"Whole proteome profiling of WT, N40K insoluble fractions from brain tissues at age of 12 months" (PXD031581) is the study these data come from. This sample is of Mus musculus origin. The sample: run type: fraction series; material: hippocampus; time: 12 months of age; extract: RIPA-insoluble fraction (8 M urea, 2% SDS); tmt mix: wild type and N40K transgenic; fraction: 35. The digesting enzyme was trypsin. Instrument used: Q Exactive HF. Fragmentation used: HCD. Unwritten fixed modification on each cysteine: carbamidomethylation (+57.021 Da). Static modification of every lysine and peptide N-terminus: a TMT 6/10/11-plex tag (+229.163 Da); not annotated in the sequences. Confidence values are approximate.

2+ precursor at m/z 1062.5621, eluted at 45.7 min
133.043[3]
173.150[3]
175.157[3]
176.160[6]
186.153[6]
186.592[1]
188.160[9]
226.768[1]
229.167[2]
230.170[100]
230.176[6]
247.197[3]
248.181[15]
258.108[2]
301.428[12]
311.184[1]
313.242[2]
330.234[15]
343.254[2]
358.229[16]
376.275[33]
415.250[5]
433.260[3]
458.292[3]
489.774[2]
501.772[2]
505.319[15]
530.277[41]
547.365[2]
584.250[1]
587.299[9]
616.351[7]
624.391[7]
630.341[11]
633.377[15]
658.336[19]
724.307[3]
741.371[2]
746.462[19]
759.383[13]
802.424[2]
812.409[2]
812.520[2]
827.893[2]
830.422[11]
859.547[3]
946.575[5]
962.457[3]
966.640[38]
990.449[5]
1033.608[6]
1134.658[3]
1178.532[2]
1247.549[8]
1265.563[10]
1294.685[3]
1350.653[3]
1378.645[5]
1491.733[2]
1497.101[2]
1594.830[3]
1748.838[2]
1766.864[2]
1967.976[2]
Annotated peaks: 376.28 y_1, 505.32 y_2, 633.38 y_3, 746.46 y_4, 859.55 y_5, 946.58 y_6, 1033.61 y_7, 1134.66 y_8, 1294.69 y_9, 1594.83 y_13, 1766.86 y_15, 358.23 b_1, 415.25 b_2, 530.28 b_3, 587.30 b_4, 658.34 b_5, 759.38 b_6, 830.42 b_7, 990.45 b_8, 1178.53 b_10, 1265.56 b_11, 1378.65 b_12, 1491.73 b_13, 1748.84 b_15, 616.35 y_3-NH3, 741.37 b_6-H2O, 812.41 b_7-H2O, 1247.55 b_11-H2O, 330.23 a_1, 630.34 a_5, 802.42 a_7, 962.46 a_8, 1350.65 a_12, 258.11 internal-QE, 133.04 Imm-C(cam), 230.17 whole tag
Best hit: QGDGATACTSSILQEK, 0.90
Formula: C82[13C]8H152N22[15N]2O32S | Intensity explained: 74% | Cleavages seen: 15 of 15 | Neutral mass: 2123.110 Da